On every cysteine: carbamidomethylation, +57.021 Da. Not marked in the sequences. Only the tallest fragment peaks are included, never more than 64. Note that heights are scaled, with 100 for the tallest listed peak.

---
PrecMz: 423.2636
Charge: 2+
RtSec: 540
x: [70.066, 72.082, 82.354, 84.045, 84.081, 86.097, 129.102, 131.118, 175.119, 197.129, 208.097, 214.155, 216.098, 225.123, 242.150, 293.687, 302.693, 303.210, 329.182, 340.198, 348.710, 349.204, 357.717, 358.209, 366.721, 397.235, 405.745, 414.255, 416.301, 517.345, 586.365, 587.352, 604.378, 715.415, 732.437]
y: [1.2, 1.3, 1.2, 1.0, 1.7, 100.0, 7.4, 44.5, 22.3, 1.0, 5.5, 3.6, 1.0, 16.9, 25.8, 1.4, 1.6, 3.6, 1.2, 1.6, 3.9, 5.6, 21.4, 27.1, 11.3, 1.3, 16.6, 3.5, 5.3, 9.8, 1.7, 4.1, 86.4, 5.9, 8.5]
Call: LQSTLKR, firm
Matched intensity: 80%; Bonds covered: 6 of 6; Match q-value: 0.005; Precursor neutral mass: 844.513 Da; Stretches of unproven order: none
Peaks accounted for: 84.045 imm. Q-NH3 | 84.081 imm. K-NH3 | 86.097 imm. L/I | 175.119 y1 | 214.155 a2 | 216.098 int QS | 225.123 b2-NH3 | 242.150 b2 | 293.687 y5-H2O++ | 302.693 y5++ | 303.210 y2 | 329.182 b3 | 357.717 y6-H2O++ | 358.209 y6-NH3++ | 366.721 y6++ | 414.255 p-H2O++ | 416.301 y3 | 517.345 y4 | 586.365 y5-H2O | 587.352 y5-NH3 | 604.378 y5 | 715.415 y6-NH3 | 732.437 y6

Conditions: Digestion enzyme: trypsin. For these measurements the instrument was Q Exactive HF.